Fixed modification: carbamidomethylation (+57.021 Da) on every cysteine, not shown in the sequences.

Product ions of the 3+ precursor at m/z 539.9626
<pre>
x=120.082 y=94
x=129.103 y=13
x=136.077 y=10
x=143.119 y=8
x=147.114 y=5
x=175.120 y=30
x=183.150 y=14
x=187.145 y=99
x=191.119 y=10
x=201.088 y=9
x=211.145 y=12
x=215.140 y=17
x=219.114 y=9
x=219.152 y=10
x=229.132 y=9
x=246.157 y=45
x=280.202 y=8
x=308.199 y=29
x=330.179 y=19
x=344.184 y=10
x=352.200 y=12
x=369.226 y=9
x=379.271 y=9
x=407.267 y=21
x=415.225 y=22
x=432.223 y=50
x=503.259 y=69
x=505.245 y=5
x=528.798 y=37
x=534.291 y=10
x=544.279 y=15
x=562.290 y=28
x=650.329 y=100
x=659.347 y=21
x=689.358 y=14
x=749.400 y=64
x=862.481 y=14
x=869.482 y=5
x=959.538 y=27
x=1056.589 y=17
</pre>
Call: TIEAFPPIVFAGEAR (confident, 99%)
Share of listed intensity explained: 88% | Cleavages seen: 12 of 14 | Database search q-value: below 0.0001 | Precursor neutral mass: 1616.866 Da | Order not shown by the fragments: T1-I2, G12-E13
Matched peaks:
* 650.329 = y6
* 187.145 = a2
* 120.082 = imm(F)
* 503.259 = y5
* 749.400 = y7
* 432.223 = y4
* 246.157 = y2
* 528.798 = y10(2+)
* 175.120 = y1
* 308.199 = internal PPI
* 562.290 = b5
* 959.538 = y9
* 415.225 = b4
* 407.267 = internal PPIV
* 659.347 = b6
* 215.140 = b2
* 1056.589 = y10
* 544.279 = b5-H2O
* 862.481 = y8
* 183.150 = internal PI-CO
* 211.145 = internal PI
* 534.291 = precursor-NH3(3+)
* 344.184 = b3
* 191.119 = internal AF-CO
* 201.088 = internal EA
* 229.132 = y2-NH3
* 219.114 = internal AF
* 869.482 = b8

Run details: Sample origin: Arabidopsis thaliana. The peptides result from digestion with trypsin. The instrument was Q Exactive.